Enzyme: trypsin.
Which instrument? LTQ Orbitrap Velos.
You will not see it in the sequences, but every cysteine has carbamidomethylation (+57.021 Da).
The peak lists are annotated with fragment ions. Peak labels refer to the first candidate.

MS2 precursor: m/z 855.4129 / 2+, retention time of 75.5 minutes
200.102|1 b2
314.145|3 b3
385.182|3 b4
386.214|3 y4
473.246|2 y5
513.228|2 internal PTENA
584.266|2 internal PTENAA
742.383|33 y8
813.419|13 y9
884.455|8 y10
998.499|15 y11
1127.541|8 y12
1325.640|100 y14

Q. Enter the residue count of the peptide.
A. Residue count: 18.

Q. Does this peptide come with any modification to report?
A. No, none to report.

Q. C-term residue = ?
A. R (arginine).

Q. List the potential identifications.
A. {"AQNAPTENAAPATSPGGR": "high, 99%"}

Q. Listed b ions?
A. b2, b3 and b4.